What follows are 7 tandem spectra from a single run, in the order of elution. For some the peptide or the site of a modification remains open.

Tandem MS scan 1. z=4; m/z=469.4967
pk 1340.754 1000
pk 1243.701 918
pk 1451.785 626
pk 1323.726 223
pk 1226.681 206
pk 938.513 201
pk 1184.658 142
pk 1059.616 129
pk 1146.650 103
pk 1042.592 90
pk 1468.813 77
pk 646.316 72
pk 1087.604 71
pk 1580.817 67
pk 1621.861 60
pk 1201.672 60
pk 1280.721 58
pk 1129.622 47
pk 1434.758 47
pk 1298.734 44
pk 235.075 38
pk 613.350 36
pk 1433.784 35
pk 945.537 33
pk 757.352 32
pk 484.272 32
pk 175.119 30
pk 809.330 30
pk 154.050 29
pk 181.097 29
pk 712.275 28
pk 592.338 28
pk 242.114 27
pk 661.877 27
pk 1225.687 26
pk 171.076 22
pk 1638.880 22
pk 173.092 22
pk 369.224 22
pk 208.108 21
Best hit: ATSM[Oxidation]QPPSPPRPSRPPR (99%)
PTMs: oxidation on M4
Mass error: -0.2 ppm
Intensity explained: 77%
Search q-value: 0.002
Fragment ions:
173.092 → b2
175.119 → y1
235.075 → internal SM[Oxidation]
242.114 → b3-H2O
369.224 → y3
613.350 → y11-H2O 2+
661.877 → y12-H2O 2+
945.537 → y8-NH3
1042.592 → y9-NH3
1059.616 → y9
1129.622 → y10-NH3
1146.650 → y10
1225.687 → y11-H2O
1226.681 → y11-NH3
1243.701 → y11
1323.726 → y12-NH3
1340.754 → y12
1451.785 → y13-NH3
1468.813 → y13
1638.880 → y15-CH4SO

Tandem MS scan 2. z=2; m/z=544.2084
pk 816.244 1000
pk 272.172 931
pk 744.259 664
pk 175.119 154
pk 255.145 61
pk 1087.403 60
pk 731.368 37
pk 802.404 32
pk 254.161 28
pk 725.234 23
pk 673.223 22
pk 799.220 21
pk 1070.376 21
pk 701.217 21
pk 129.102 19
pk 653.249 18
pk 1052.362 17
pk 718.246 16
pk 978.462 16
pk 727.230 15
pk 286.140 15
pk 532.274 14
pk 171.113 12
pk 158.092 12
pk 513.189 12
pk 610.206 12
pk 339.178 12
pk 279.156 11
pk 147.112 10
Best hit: no peptide assigned

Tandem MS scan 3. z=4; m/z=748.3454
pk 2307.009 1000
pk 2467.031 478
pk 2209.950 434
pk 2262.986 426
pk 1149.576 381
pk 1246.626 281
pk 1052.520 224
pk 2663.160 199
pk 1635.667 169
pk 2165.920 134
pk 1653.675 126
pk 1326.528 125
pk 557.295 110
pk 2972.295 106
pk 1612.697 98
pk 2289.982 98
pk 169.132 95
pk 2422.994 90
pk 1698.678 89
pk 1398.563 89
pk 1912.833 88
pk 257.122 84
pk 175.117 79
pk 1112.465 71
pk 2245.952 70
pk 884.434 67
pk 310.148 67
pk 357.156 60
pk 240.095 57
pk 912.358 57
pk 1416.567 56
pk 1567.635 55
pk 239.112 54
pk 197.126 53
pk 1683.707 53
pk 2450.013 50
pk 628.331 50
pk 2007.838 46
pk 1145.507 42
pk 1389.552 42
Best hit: QGAAPVC[Carbamidomethyl]PPAEQTAPAC[Carbamidomethyl]PPPAQQAPVGER and a calcium ion in place of two protons (+37.947 Da), position not fixed by the fragments (40%)
Fragment ions:
175.117 → y1
239.112 → b3-H2O
240.095 → b3-NH3
257.122 → b3
310.148 → b4-H2O
357.156 → internal PVC[Carbamidomethyl]
557.295 → y5
628.331 → y6
1145.507 → y22-NH3 2+
1149.576 → y11
1246.626 → y12
1398.563 → b14-H2O
1416.567 → b14
1567.635 → b16-NH3
2209.950 → y21
2289.982 → y22-NH3
2307.009 → y22
2450.013 → y23-NH3
2467.031 → y23
2663.160 → y25

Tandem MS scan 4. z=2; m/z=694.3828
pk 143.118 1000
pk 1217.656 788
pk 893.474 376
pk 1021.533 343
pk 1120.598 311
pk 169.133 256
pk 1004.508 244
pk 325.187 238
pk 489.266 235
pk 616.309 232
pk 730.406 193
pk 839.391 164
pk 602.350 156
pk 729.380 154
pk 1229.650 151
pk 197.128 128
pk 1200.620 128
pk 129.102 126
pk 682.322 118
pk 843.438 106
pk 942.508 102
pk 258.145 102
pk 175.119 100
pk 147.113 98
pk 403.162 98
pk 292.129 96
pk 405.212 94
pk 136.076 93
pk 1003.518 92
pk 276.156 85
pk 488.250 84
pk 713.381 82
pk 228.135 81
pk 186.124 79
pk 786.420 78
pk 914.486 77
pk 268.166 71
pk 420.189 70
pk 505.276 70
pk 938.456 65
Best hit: [Carbamidomethyl]-IPVQYQINVEK (90%)
PTMs: carbamidomethylation on the N-terminus
Mass error: +0.2 ppm
Intensity explained: 82%
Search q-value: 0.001
Fragment ions:
129.102 → y1-H2O
136.076 → imm Y
143.118 → a1
147.113 → y1
169.133 → internal PV-CO
197.128 → internal PV
228.135 → internal VQ
258.145 → y2-H2O
268.166 → b2
276.156 → y2
292.129 → internal QY
325.187 → internal PVQ
405.212 → internal YQI
420.189 → internal QYQ
488.250 → internal PVQY
489.266 → y4
602.350 → y5
616.309 → internal PVQYQ
713.381 → y6-NH3
730.406 → y6
786.420 → b6
893.474 → y7
1003.518 → y8-H2O
1004.508 → y8-NH3
1021.533 → y8
1120.598 → y9
1200.620 → y10-NH3
1217.656 → y10

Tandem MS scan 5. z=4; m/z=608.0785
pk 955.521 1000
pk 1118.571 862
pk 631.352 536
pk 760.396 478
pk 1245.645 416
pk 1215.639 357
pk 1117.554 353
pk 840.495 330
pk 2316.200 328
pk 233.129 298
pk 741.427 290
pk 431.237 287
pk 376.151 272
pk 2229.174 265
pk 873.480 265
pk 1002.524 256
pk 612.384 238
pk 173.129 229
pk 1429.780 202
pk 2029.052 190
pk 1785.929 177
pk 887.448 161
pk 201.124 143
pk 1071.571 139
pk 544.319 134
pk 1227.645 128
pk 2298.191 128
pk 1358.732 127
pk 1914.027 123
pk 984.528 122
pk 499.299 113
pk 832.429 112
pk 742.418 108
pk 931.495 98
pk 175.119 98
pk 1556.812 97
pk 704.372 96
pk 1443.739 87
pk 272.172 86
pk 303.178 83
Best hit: not identified

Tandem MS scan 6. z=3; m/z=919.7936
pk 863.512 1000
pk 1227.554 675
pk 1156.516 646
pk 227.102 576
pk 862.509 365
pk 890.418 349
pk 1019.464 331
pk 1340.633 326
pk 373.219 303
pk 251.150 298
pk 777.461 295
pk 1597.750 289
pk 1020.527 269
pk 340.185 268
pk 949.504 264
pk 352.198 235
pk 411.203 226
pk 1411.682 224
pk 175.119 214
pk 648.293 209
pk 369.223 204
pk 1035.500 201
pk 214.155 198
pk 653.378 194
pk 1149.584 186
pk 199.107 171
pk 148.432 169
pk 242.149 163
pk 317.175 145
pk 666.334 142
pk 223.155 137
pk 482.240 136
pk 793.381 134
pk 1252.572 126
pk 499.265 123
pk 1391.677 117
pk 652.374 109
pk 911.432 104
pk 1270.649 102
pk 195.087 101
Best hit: HLTWQLSIDDGVNQEAGDYLKPTR selected as M+1 (90%)
PTMs: none
Intensity explained: 21%
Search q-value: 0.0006
Fragment ions:
175.119 → y1
223.155 → a2
251.150 → b2
352.198 → b3
373.219 → y3
666.334 → b5
777.461 → y6
949.504 → y8
1149.584 → y10
1391.677 → y12

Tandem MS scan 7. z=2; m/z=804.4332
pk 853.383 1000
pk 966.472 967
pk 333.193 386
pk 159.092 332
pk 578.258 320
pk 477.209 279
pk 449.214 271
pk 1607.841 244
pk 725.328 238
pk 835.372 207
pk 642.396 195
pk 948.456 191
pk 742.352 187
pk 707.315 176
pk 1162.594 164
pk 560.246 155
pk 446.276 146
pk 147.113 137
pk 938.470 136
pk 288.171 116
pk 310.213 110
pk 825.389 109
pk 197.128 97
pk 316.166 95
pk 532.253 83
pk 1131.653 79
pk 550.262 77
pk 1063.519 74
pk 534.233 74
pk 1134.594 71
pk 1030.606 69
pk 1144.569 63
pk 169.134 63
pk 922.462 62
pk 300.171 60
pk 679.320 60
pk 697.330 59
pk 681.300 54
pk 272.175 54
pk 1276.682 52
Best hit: E[Dehydrated]LDHTFQLPVLWK (45%) / ELD[Dehydrated]HTFQLPVLWK (40%)
Fragment ions, taking the likeliest candidate:
147.113 → y1
159.092 → imm W
197.128 → a2
272.175 → internal LW-CO
300.171 → internal LW
310.213 → internal LPV
316.166 → y2-NH3
333.193 → y2
446.276 → y3
449.214 → a4
477.209 → b4
550.262 → a5
560.246 → b5-H2O
578.258 → b5
642.396 → y5
697.330 → a6
707.315 → b6-H2O
725.328 → b6
825.389 → a7
835.372 → b7-H2O
853.383 → b7
938.470 → a8
948.456 → b8-H2O
966.472 → b8
1030.606 → y8
1063.519 → b9
1131.653 → y9
1134.594 → a10
1144.569 → b10-H2O
1162.594 → b10

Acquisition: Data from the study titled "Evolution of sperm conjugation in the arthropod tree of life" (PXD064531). The study traces how sperm conjugation evolved across arthropods and uses comparative proteomics of spermatostyles (sperm conjugate structures) from true bugs to test for molecular convergence with beetles. Spermatostyles pooled from several males were prepared in two replicate samples per species, each split into four gel slices. Recorded for this sample: organism: Cuerna striata; material: spermatostyles (pooled from several males); extract: SDS-PAGE gel slice, in-gel tryptic digest; fraction: gel slice 2. The proteins underwent trypsin digestion. Data acquired on Orbitrap Fusion Lumos.